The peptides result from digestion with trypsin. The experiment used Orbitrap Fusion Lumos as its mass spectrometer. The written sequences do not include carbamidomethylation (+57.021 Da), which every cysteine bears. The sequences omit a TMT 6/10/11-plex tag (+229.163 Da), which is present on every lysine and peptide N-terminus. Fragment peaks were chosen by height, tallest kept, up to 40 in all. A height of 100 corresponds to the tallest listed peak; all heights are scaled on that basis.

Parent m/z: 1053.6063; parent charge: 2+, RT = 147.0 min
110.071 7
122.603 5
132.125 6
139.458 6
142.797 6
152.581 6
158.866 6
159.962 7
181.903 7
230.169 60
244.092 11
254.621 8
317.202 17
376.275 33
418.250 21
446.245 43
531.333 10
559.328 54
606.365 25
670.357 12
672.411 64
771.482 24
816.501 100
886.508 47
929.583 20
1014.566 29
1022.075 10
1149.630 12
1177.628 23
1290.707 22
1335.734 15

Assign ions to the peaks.
376.275 y1; 606.365 y3; 816.501 y5; 929.583 y6; 1335.734 y9; 317.202 b1; 446.245 b2; 559.328 b3; 672.411 b4; 771.482 b5; 886.508 b6; 1014.566 b7; 1177.628 b8; 1290.707 b9; 418.250 a2; 531.333 a3; 1149.630 a8; 244.092 int. DQ; 230.169 whole tag

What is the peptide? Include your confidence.
SELLVDQYLPLTEK
Probability: 0.99

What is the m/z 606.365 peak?
The identity of the m/z 606.365 peak is y3: the last 3 residues (TEK), charge 1+.